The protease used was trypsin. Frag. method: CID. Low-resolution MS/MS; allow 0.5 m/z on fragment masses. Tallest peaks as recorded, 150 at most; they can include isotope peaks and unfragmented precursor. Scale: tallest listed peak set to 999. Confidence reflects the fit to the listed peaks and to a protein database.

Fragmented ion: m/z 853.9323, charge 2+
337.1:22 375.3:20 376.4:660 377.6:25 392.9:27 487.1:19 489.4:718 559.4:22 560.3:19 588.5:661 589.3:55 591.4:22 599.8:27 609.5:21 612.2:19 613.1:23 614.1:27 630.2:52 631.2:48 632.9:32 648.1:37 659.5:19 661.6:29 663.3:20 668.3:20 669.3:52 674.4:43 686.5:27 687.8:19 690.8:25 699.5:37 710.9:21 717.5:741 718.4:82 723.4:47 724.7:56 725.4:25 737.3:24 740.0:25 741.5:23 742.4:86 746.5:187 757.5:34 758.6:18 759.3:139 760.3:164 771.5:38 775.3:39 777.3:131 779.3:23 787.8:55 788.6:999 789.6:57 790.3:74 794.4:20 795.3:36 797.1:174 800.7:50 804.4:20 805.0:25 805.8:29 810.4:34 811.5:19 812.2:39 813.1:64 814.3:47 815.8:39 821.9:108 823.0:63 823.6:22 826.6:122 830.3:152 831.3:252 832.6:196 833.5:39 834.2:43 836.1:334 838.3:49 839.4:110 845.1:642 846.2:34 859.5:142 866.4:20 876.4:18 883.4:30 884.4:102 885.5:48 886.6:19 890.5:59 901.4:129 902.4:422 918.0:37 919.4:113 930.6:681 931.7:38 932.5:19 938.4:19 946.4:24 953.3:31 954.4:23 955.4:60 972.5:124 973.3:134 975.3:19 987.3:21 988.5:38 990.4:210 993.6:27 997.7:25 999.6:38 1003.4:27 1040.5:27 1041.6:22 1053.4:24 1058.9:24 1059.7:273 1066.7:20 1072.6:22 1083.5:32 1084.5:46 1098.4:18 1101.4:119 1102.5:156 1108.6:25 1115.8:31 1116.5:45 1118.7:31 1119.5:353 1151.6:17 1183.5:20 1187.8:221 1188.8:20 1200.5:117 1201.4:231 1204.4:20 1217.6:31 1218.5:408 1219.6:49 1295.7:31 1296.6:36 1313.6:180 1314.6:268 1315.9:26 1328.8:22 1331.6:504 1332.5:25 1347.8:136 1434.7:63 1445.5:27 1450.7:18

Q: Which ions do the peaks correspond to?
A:
- y1, 376.4
- y2, 489.4
- y3, 588.5
- y3 13C, 589.3
- b6-18, 630.2
- y4-18, 699.5
- y4, 717.5
- y4 13C, 718.4
- y12^2, 746.5
- b7-18, 759.3
- b7-17, 760.3
- y5-17, 771.5
- b7, 777.3
- y5, 788.6
- y5 13C, 789.6
- y13^2, 797.1
- b8-18, 830.3
- b8-17, 831.3
- p-18^2, 845.1
- y6, 859.5
- b9-18, 901.4
- b9-17, 902.4
- b9, 919.4
- y7, 930.6
- y7 13C, 931.7
- b10-18, 972.5
- b10-17, 973.3
- b10, 990.4
- y8, 1059.7
- b11-18, 1101.4
- b11-17, 1102.5
- b11, 1119.5
- y9, 1187.8
- y9 13C, 1188.8
- b12-18, 1200.5
- b12-17, 1201.4
- b12, 1218.5
- b12 13C, 1219.6
- b13-18, 1313.6
- b13-17, 1314.6
- b13, 1331.6
- b13 13C, 1332.5
- y10, 1347.8
- y11, 1434.7

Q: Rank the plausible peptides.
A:
* NTGSC(cam)QEAAAEVLK(tmt): 99%

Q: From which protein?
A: Serine palmitoyltransferase 2 (Sptlc2, P97363), residues 182 to 195.

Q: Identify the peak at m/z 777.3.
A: Peak m/z 777.3 -> b7: the first 7 residues (NTGSCQE), charge 1+.

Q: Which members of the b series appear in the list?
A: b7, b9, b10, b11, b12 and b13.